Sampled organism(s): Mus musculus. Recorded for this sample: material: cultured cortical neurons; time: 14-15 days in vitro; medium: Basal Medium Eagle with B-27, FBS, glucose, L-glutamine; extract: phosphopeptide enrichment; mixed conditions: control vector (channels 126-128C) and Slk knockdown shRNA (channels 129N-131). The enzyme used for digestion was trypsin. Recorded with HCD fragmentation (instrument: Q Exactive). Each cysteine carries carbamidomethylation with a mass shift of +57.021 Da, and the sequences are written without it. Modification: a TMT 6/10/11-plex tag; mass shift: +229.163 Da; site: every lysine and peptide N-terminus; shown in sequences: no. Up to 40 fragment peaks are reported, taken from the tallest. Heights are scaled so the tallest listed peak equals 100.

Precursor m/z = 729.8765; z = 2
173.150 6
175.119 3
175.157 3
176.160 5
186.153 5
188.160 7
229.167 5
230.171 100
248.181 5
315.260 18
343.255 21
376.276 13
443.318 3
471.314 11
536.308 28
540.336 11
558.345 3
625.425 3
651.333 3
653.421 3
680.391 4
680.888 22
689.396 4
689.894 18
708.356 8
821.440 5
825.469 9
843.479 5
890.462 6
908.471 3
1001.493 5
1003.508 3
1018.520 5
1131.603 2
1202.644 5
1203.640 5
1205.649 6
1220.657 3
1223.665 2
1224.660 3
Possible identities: {"IQS[+79.9663]LGDCK": "99%"}
Elemental formula: C53[13C]8H106N13[15N]2O21PS
Monoisotopic mass: 1457.7355 Da
Bonds covered: 7 of 7
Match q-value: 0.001
From protein: Alanine--tRNA ligase, cytoplasmic (Aars1, Q8BGQ7)
Residues: 397-404
Protein's organism: Mus musculus
Residues whose order the peaks leave open: none
Assigned peaks:
173.150 6 ?
175.119 3 ?
175.157 3 ?
176.160 5 ?
186.153 5 ?
188.160 7 ?
229.167 5 ?
230.171 100 whole tag
248.181 5 ?
315.260 18 a1+
343.255 21 b1+
376.276 13 y1+
443.318 3 a2+
471.314 11 b2+
536.308 28 y2+
540.336 11 b3-H3PO4+
558.345 3 ?
625.425 3 ?
651.333 3 y3+
653.421 3 b4-H3PO4+
680.391 4 ?
680.888 22 precursor-H3PO4++
689.396 4 ?
689.894 18 ?
708.356 8 y4+
821.440 5 y5+
825.469 9 b6-H3PO4+
843.479 5 ?
890.462 6 y6-H3PO4+
908.471 3 ?
1001.493 5 ?
1003.508 3 ?
1018.520 5 y7-H3PO4+
1131.603 2 ?
1202.644 5 ?
1203.640 5 ?
1205.649 6 ?
1220.657 3 ?
1223.665 2 ?
1224.660 3 ?